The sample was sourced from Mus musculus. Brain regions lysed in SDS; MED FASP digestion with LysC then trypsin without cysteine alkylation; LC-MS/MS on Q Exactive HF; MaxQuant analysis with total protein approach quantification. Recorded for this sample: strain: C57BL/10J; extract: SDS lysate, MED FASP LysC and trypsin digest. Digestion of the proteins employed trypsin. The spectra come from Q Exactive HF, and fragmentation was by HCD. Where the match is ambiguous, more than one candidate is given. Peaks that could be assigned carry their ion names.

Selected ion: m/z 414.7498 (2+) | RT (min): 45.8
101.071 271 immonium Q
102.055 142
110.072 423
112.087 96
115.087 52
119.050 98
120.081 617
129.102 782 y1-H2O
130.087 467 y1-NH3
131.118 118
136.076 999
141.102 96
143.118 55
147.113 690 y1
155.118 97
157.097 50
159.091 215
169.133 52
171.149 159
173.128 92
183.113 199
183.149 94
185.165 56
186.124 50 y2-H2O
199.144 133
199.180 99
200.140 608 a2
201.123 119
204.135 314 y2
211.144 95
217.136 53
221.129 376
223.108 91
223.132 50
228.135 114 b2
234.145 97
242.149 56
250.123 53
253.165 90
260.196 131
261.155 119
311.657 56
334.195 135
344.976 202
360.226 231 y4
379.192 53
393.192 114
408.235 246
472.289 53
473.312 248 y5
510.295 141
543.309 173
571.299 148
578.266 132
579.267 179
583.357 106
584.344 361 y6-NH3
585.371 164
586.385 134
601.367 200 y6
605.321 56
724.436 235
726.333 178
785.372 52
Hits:
#1 NLQLGVGK | firm, 99%
Calculated mass: 827.4865 Da | Precursor mass error: -1.8 ppm | Bond coverage: 5 of 7 | From protein: Multiple C2 and transmembrane domain-containing protein 1 (Mctp1, E9PV86) | Taxon: Mus musculus | Residues whose order the peaks leave open: N1-L2, G5-V6